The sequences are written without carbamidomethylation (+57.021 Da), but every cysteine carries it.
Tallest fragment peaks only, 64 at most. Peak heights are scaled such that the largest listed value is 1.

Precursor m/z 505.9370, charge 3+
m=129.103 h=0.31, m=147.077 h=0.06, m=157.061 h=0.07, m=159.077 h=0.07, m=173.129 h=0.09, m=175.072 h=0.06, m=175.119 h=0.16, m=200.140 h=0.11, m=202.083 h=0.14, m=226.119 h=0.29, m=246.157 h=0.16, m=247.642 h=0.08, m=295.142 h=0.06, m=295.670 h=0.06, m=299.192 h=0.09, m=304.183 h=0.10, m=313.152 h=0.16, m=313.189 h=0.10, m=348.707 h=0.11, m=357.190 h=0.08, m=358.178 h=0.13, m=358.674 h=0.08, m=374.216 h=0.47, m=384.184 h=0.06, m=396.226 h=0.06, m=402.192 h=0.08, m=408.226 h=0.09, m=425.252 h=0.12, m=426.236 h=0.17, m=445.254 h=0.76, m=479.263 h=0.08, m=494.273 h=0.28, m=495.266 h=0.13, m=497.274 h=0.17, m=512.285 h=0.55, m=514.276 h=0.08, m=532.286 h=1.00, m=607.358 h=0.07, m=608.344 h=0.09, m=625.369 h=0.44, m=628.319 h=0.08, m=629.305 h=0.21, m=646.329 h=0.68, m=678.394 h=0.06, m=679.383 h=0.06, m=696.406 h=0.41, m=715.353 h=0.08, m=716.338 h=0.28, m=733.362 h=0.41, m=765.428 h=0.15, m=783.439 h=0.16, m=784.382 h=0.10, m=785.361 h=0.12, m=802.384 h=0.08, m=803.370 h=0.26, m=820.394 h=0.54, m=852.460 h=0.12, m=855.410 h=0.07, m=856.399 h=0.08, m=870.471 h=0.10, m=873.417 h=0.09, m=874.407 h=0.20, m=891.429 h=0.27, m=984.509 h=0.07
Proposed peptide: KAPQSLASSNSAQAR - very high, 99%
Precursor error: +6.0 ppm
Cleavages seen: 12 of 14
Protein match: Neuronal migration protein doublecortin (DCX, O43602)
Position in protein: 157-171
Neutral mass: 1514.789 Da
Assignments: 175.119 [y1], 246.157 [y2], 374.216 [y3], 445.254 [y4], 532.286 [y5], 646.329 [y6], 733.362 [y7], 820.394 [y8], 891.429 [y9], 200.140 [b2], 425.252 [b4], 512.285 [b5], 625.369 [b6], 313.189 [b6^2], 696.406 [b7], 348.707 [b7^2], 783.439 [b8], 870.471 [b9], 984.509 [b10], 357.190 [y3-17], 514.276 [y5-18], 628.319 [y6-18], 629.305 [y6-17], 715.353 [y7-18], 716.338 [y7-17], 358.178 [y7-18^2], 358.674 [y7-17^2], 802.384 [y8-18], 803.370 [y8-17], 402.192 [y8-17^2], 873.417 [y9-18], 874.407 [y9-17], 408.226 [b4-17], 494.273 [b5-18], 247.642 [b5-18^2], 607.358 [b6-18], 608.344 [b6-17], 304.183 [b6-18^2], 678.394 [b7-18], 679.383 [b7-17], 765.428 [b8-18], 852.460 [b9-18], 147.077 [int(SS-28)], 157.061 [int(SS-18)], 159.077 [int(AS)], 175.072 [int(SS)], 202.083 [int(SN)], 226.119 [int(PQ)], 295.142 [int(PQS-18)], 313.152 [int(PQS)], 426.236 [int(PQSL)], 497.274 [int(PQSLA)]

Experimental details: The sample originates from Homo sapiens. Fragmentation by HCD.